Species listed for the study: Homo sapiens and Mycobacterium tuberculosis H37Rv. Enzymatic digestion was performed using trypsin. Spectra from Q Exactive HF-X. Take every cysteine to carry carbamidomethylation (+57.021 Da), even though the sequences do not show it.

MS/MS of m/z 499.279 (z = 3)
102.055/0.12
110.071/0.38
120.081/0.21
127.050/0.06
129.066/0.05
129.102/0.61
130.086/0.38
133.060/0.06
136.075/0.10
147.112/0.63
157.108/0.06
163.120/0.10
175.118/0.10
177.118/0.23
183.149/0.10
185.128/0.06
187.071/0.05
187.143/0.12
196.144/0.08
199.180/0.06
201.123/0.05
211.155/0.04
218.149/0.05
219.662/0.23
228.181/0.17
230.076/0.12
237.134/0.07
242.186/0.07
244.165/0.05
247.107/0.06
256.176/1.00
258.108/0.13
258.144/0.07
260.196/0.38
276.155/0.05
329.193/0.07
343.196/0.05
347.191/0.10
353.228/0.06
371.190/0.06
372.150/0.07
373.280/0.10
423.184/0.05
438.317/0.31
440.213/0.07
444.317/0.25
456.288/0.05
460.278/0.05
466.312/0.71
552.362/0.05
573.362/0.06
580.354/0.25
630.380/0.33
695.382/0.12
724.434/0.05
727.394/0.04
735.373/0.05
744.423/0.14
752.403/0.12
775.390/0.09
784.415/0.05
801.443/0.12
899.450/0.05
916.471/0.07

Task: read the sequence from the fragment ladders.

Neutral precursor mass: 1494.815 Da, from m/z 499.279 at charge 3+.

The y ladder begins at 19.018 (water plus a proton) and is read from the C-terminus:
y1 147.112: +128.094 = K
y2 260.196: +113.084 = L/I
y3 373.280: +113.084 = L/I
y4 444.317: +71.037 = A
y5 573.362: +129.045 = E
y6 630.380: +57.018 = G
y7 744.423: +114.043 = N
y8 801.443: +57.020 = G
y9 916.471: +115.028 = D
How far from the last y ion to MH+? 579.35 = a stretch of undetermined residues

Start at 1.007 (a proton) and follow the b series from the N-terminus:
b2 256.176: +255.169 = a mass that would fit R + V
b3 353.228: +97.052 = P
b4 466.312: +113.084 = L/I
b5 580.354: +114.042 = N
b6 695.382: +115.028 = D
b7 752.403: +57.021 = G

From these steps alone: <255.169>PLNDGNGEALLK. Each L may be isoleucine.

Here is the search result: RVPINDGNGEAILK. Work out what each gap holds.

RV accounts for the 255.169 gap (calc. 255.170).
Calculated mass 1494.815 Da; observed 1494.815 Da.

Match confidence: secure, 99%
Fragment assignments:
* 147.112 = y1
* 260.196 = y2
* 373.280 = y3
* 187.143 = y3^2
* 444.317 = y4
* 573.362 = y5
* 630.380 = y6
* 744.423 = y7
* 801.443 = y8
* 916.471 = y9
* 256.176 = b2
* 353.228 = b3
* 177.118 = b3^2
* 466.312 = b4
* 580.354 = b5
* 695.382 = b6
* 752.403 = b7
* 129.102 = y1-H2O
* 130.086 = y1-NH3
* 242.186 = y2-H2O
* 727.394 = y7-NH3
* 784.415 = y8-NH3
* 899.450 = y9-NH3
* 735.373 = b7-NH3
* 228.181 = a2
* 438.317 = a4
* 552.362 = a5
* 185.128 = internal-AI
* 187.071 = internal-GE
* 230.076 = internal-ND
* 258.108 = internal-GEA
* 371.190 = internal-GEAI
* 372.150 = internal-NGEA
* 440.213 = internal-PIND
* 102.055 = immonium E